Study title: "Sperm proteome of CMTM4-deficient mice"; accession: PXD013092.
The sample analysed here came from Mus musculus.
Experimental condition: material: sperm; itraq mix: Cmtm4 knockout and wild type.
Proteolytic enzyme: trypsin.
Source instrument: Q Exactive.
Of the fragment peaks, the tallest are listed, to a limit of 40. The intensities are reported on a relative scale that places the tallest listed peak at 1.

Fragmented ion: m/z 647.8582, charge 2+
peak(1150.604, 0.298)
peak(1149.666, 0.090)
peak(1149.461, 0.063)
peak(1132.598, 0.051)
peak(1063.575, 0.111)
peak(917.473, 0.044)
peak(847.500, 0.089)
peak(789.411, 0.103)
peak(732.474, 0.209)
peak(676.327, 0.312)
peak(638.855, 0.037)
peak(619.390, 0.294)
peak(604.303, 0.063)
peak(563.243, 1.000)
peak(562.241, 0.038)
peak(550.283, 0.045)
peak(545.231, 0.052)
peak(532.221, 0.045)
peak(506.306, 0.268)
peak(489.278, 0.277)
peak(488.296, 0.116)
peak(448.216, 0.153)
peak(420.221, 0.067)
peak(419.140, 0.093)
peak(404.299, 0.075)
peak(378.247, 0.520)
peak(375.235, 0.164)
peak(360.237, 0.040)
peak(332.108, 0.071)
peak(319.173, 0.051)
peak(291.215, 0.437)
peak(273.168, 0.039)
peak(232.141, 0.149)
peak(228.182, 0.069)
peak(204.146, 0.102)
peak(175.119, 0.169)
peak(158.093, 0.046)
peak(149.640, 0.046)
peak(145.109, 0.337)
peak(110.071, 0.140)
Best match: [iTRAQ4plex]-SSEDIIQSK[iTRAQ4plex]
How sure: confident
Alternative assignments: -
Monoisotopic mass: 1293.7020 Da
Mass error: -0.1 ppm
Cleavages seen: 8 of 8
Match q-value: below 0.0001
From protein: Thioredoxin domain-containing protein 2 (Txndc2, Q6P902)
Organism: Mus musculus
Measured neutral mass: 1293.702 Da
Matched peaks:
peak(1150.604, 0.298) "?"
peak(1149.666, 0.090) "?"
peak(1149.461, 0.063) "?"
peak(1132.598, 0.051) "?"
peak(1063.575, 0.111) "y8"
peak(917.473, 0.044) "b7"
peak(847.500, 0.089) "y6"
peak(789.411, 0.103) "b6"
peak(732.474, 0.209) "y5"
peak(676.327, 0.312) "b5"
peak(638.855, 0.037) "p-H2O++"
peak(619.390, 0.294) "y4"
peak(604.303, 0.063) "?"
peak(563.243, 1.000) "b4"
peak(562.241, 0.038) "?"
peak(550.283, 0.045) "?"
peak(545.231, 0.052) "b4-H2O"
peak(532.221, 0.045) "?"
peak(506.306, 0.268) "y3"
peak(489.278, 0.277) "y3-NH3"
peak(488.296, 0.116) "y3-H2O"
peak(448.216, 0.153) "b3"
peak(420.221, 0.067) "a3"
peak(419.140, 0.093) "?"
peak(404.299, 0.075) "?"
peak(378.247, 0.520) "y2"
peak(375.235, 0.164) "?"
peak(360.237, 0.040) "y2-H2O"
peak(332.108, 0.071) "internal-SED"
peak(319.173, 0.051) "b2"
peak(291.215, 0.437) "y1"
peak(273.168, 0.039) "?"
peak(232.141, 0.149) "b1"
peak(228.182, 0.069) "?"
peak(204.146, 0.102) "a1"
peak(175.119, 0.169) "?"
peak(158.093, 0.046) "?"
peak(149.640, 0.046) "?"
peak(145.109, 0.337) "cleaved tag"
peak(110.071, 0.140) "?"